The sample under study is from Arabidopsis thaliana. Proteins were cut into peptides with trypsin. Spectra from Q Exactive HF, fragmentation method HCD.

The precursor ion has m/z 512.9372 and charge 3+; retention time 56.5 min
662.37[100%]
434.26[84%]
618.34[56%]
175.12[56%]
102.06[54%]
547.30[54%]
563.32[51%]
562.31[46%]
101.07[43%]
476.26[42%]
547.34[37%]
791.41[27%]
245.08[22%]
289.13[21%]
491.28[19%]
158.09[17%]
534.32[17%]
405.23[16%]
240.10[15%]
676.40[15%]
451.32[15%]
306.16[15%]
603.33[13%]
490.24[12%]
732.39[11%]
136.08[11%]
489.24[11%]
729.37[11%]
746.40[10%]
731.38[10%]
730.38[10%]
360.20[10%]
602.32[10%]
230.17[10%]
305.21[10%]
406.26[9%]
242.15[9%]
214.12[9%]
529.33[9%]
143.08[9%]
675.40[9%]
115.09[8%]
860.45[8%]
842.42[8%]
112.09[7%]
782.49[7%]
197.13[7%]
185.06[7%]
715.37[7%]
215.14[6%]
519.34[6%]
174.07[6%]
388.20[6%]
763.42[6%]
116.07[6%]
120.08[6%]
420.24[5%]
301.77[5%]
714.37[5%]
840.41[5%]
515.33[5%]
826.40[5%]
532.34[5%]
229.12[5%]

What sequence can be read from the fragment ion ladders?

The precursor, m/z 512.9372 with charge state 3+, has neutral mass 1535.790 Da.

We read the y series from the C-terminus, starting from water plus a proton (19.018):
y1 175.12: +156.10 = R
y2 306.16: +131.04 = M
y3 405.23: +99.07 = V
y4 476.26: +71.03 = A
y5 547.30: +71.04 = A
y6 618.34: +71.04 = A
y7 746.40: +128.06 = Q
What is left from the last y ion to MH+: 790.40 = a gap, left open

b series, read from the N-terminus, starting from a proton (1.007):
b1 434.26: +433.25 = E with the terminal +304.21
b2 547.34: +113.08 = L/I
b3 662.37: +115.03 = D
b4 791.41: +129.04 = E

Answer: the peptide is [+304.2071]-ELDEQAAAVMR, with calculated mass 1535.794 Da. Note that the steps do not separate L from I.

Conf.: near certain
Ion assignments: 175.12 y1 +R, 306.16 y2 +M, 405.23 y3 +V, 476.26 y4 +A, 547.30 y5 +A, 618.34 y6 +A, 746.40 y7 +Q, 434.26 b1 +[+304.2071]-E, 547.34 b2 +L, 662.37 b3 +D, 791.41 b4 +E, 158.09 y1-NH3, 289.13 y2-NH3, 388.20 y3-NH3, 729.37 y7-NH3, 529.33 b2-H2O, 406.26 a1, 519.34 a2, 763.42 a4, 115.09 int. AA-CO, 143.08 int. AA, 214.12 int. AAA, 229.12 int. LD, 242.15 int. AAV, 245.08 int. DE, 101.07 immonium Q, 102.06 immonium E, 112.09 immonium R-NH3, 305.21 whole tag
Looks chimeric with: [+304.2071]-EGAIQQLENAR [z=3] - 360.20 y3, 489.24 y4, 491.28 b2, 562.31 b3, 602.32 y5, 675.40 b4, 730.38 y6